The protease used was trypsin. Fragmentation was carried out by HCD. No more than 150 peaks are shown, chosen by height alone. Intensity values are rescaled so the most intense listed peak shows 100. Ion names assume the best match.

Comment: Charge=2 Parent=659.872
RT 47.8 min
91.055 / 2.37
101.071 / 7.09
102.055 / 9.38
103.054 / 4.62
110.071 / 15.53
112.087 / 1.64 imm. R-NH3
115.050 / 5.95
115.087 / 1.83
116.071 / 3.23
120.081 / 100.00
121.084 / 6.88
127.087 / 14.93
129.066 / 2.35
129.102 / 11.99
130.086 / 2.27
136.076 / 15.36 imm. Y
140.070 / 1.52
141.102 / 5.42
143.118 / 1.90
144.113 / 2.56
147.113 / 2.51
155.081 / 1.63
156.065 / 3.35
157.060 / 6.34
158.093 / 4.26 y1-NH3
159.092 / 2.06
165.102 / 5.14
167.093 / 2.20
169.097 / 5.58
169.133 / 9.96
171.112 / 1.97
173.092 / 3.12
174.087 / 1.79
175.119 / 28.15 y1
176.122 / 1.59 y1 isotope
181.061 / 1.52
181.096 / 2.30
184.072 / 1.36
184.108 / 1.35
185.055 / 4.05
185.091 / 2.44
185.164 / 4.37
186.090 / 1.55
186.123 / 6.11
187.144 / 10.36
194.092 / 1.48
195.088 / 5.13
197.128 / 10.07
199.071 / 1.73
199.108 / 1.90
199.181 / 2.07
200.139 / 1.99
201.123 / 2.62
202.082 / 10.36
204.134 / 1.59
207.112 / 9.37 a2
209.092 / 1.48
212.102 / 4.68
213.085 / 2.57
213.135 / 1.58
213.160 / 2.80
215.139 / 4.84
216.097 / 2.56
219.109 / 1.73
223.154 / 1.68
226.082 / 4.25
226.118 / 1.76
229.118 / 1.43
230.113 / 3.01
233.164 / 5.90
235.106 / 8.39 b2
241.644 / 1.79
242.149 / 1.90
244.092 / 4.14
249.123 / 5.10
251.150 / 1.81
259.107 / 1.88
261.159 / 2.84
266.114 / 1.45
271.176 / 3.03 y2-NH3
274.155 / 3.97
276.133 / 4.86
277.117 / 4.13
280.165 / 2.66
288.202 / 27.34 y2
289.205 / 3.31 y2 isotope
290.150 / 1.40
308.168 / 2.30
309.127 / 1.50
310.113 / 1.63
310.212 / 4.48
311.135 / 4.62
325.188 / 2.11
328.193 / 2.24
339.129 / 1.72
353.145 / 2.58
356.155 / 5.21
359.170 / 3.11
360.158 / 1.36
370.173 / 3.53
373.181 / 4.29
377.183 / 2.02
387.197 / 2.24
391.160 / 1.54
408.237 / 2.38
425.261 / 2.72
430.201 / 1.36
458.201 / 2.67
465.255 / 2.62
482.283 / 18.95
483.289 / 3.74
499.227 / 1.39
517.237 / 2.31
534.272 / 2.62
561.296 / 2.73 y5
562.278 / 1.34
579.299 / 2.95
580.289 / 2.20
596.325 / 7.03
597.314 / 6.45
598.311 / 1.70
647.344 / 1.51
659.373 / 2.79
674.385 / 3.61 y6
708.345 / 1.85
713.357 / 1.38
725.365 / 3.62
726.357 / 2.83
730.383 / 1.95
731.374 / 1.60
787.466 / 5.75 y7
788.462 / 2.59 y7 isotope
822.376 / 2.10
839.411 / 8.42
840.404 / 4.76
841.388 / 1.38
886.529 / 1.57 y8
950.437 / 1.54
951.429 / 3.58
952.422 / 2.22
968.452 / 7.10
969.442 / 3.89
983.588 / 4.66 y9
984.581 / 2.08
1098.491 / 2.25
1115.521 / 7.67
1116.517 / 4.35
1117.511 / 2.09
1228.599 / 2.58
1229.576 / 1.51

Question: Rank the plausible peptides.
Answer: YATPVLLSADIR, high

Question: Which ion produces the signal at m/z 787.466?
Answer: The peak at m/z 787.466 belongs to y7, i.e. the last 7 residues (LLSADIR), charge 1+.

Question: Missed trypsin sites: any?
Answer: Count: 0.

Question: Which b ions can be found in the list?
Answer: b2.

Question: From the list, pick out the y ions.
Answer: y1, y2, y5, y6, y7, y8 and y9.